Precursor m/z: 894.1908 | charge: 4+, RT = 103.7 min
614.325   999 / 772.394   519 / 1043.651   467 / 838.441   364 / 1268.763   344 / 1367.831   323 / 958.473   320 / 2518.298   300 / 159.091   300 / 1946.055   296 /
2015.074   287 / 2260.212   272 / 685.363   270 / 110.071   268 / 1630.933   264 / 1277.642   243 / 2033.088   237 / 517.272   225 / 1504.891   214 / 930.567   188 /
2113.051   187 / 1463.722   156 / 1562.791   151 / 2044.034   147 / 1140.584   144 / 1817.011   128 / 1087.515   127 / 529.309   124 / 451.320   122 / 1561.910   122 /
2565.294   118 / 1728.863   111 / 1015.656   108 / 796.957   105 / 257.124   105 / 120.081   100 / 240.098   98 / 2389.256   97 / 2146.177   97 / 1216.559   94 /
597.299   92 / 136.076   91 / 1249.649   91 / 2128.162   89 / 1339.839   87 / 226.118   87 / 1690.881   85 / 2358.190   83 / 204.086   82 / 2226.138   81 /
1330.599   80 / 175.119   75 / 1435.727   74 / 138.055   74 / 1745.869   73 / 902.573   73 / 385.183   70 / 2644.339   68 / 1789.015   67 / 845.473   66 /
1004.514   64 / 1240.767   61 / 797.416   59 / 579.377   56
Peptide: [+304.2071]-RELAGVLPQVHGS[+79.9663]WESLNEEWSAPPASSR 80% or [+304.2071]-RELAGVLPQVHGSWES[+79.9663]LNEEWSAPPASSR 20%
Source protein: Cdc42 effector protein 1 (Cdc42ep1, A1A5P0) | Protein positions: 335-363 | Observed mass: 3572.734 Da
Peak annotations for the first candidate:
110.071,immonium H
159.091,immonium W
175.119,y1+
226.118,int(PQ)
517.272,y5+
597.299,y6-NH3+
614.325,y6+
685.363,y7+
772.394,y8+
902.573,a6+
930.567,b6+
958.473,y9+
1015.656,a7+
1043.651,b7+
1087.515,y10+
1216.559,y11+
1240.767,a9+
1268.763,b9+
1330.599,y12+
1339.839,a10+
1367.831,b10+
1504.891,b11+
1561.910,b12+
1630.933,b13-H3PO4+
1817.011,b14-H3PO4+
1946.055,b15-H3PO4+
2033.088,b16-H3PO4+
2044.034,b15+
2113.051,b16-H2O+
2146.177,b17-H3PO4+
2226.138,b17-H2O+
2260.212,b18-H3PO4+
2358.190,b18+
2389.256,b19-H3PO4+
2518.298,b20-H3PO4+

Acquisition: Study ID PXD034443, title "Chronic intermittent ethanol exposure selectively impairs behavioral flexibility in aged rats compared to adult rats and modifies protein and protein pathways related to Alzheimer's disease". The analysed material came from Rattus norvegicus. Experimental condition: material: hippocampus; time: aged (70 weeks old at start); extract: phosphopeptide enrichment; tmt mix: ethanol gavage and water gavage rats; fraction: 5. The proteins had been digested by trypsin. Spectrometer: Q Exactive HF.